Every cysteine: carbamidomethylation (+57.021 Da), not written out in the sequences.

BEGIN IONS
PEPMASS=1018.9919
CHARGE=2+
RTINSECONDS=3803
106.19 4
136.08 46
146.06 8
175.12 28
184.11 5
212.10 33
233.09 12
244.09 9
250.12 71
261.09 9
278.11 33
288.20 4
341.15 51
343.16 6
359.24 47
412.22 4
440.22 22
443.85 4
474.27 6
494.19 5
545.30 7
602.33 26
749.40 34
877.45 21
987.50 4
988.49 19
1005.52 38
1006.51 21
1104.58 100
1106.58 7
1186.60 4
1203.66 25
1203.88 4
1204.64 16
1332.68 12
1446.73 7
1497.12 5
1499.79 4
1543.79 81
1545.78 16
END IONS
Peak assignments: 136.08 imm. Y, 175.12 y_1, 184.11 int. PN-CO, 212.10 int. PN, 244.09 int. NE, 250.12 a_2, 261.09 b_2-NH3, 278.11 b_2, 288.20 y_2, 341.15 int. PNE, 343.16 int. NEV, 359.24 y_3, 440.22 int. PNEV, 474.27 y_4, 494.19 b_4, 545.30 y_5, 602.33 y_6, 749.40 y_7, 877.45 y_8, 987.50 y_9-H2O, 988.49 y_9-NH3, 1005.52 y_9, 1104.58 y_10, 1203.66 y_11, 1332.68 y_12, 1446.73 y_13, 1543.79 y_14
Peptide: NYTDPNEVVQQFGADALR, probability 99%
Formula: C88H133N25O31 | Theoretical neutral mass: 2035.9599 Da | Share of listed intensity explained: 87% | Backbone bonds with an ion: 15 of 17 | Protein match: Isoleucine--tRNA ligase (ileS, A0AA87NP28)

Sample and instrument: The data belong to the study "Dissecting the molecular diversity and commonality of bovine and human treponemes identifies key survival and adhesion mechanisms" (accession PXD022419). The protease here was trypsin. MS instrument: Q Exactive.